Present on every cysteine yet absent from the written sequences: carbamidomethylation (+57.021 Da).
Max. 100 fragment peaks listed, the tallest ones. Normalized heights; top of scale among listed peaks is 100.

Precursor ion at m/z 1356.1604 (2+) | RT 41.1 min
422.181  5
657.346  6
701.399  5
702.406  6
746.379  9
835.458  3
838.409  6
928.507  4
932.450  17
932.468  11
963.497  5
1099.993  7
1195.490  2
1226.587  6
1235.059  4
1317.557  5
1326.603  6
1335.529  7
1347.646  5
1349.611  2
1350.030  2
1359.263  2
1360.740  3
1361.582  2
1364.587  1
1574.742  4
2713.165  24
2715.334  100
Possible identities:
  KDQFQVADPNGQVFSSFDNEIGLR: 60%
Observed mass: 2710.306 Da
Labelled peaks: 701.40: y6+; 746.38: b6+; 932.45: b8+; 963.50: y8+; 1347.65: p-NH3++; 1574.74: b14+

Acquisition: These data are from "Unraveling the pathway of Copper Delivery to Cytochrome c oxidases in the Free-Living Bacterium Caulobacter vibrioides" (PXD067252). Organism(s): Caulobacter vibrioides NA1000. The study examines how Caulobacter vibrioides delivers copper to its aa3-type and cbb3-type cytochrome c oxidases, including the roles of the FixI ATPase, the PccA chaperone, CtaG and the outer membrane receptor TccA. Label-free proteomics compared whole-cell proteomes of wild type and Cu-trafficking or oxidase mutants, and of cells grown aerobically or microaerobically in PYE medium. Conditions of this sample: strain: NA1000; material: whole cells. Protease for the digest: trypsin. The mass spectrometer was timsTOF Pro.